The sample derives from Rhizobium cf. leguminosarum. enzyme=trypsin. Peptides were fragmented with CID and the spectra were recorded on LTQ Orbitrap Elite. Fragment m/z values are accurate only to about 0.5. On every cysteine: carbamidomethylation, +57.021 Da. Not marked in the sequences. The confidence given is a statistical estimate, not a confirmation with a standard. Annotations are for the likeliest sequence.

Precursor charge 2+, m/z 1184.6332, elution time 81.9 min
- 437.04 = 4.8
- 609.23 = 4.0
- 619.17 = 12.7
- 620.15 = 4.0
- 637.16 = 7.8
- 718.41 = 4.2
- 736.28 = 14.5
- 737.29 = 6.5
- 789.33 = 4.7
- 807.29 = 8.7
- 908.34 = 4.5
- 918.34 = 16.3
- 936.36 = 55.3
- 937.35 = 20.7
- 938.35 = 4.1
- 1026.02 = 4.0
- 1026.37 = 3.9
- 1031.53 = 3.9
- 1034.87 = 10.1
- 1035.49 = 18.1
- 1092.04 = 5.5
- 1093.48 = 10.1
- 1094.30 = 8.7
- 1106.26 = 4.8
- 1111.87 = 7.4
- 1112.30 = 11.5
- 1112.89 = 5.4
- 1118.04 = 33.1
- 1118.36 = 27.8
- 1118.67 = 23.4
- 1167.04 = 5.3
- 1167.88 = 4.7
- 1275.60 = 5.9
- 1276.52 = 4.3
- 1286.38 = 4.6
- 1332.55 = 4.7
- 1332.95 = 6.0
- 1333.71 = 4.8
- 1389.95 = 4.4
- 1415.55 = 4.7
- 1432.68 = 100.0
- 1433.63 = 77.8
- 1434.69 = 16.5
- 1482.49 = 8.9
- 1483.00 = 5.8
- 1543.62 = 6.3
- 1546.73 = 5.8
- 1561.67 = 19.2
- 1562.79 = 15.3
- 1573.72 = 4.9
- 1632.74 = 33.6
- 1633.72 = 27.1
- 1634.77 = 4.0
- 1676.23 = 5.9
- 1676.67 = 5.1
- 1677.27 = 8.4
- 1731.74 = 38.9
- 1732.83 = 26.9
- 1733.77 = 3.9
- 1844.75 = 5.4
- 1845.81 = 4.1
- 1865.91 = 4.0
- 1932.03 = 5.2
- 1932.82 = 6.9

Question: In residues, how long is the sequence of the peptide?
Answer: It contains 21 residues.

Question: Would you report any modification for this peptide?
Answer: Modifications to report: none.

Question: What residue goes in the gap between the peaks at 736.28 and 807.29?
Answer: Measured gap 71.01 versus residue mass 71.04: a match to alanine (A).

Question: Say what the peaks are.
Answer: y10 = 1093.48, y13 = 1432.68, y14 = 1561.67, y15 = 1632.74, y16 = 1731.74, y17 = 1844.75, y18 = 1932.03, y19^2 = 1035.49, b3 = 437.04, b5 = 637.16, b6 = 736.28, b7 = 807.29, b8 = 936.36, b11 = 1275.60, b12 = 1332.55, b14 = 1573.72, b16 = 1865.91, y13-NH3 = 1415.55, y14-H2O = 1543.62, y19-H2O^2 = 1026.02, b5-H2O = 619.17, b6-H2O = 718.41, b7-H2O = 789.33, b8-H2O = 918.34, a5 = 609.23, b6 13C = 737.29, b8 13C = 937.35, y10 13C = 1094.30, b11 13C = 1276.52, y13 13C = 1433.63, y14 13C = 1562.79, y15 13C = 1633.72, y16 13C = 1732.83, y17 13C = 1845.81

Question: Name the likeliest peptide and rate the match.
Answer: WIHSIVAEPEIGQIYEGTVVK, confident, 99%